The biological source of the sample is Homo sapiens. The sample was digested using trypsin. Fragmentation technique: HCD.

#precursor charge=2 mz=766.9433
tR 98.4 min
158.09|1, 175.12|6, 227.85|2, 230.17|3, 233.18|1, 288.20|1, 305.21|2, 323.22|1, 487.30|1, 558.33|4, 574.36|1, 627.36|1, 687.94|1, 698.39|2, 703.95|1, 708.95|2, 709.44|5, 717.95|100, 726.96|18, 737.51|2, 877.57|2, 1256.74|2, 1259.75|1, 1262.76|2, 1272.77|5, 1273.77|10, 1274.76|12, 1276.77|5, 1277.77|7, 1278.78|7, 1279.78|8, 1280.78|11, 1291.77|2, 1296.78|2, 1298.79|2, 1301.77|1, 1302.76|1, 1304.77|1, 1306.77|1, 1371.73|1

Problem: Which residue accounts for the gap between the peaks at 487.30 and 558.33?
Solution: Taking the difference yields 71.03, in agreement with alanine (A), residue mass 71.04.

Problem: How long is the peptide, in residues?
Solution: The peptide has 8 residues.

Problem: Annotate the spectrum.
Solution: 175.12 -> y1 +R | 288.20 -> y2 +L | 487.30 -> y4 +AQ | 558.33 -> y5 +A | 737.51 -> b1 +[TMTpro]-K[TMTpro] | 158.09 -> y1-NH3 | 627.36 -> y6-H3PO4 | 698.39 -> y7-H3PO4 | 877.57 -> b3-H3PO4 | 574.36 -> b6-H3PO4 2+ | 717.95 -> parent-H3PO4 2+ | 305.21 -> cleaved tag

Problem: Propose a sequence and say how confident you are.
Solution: [TMTpro]-K[TMTpro]AS[Phospho]AAQLR [0.99]

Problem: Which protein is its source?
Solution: NEDD8-conjugating enzyme Ubc12 (UBE2M, P61081), residues 26 to 33.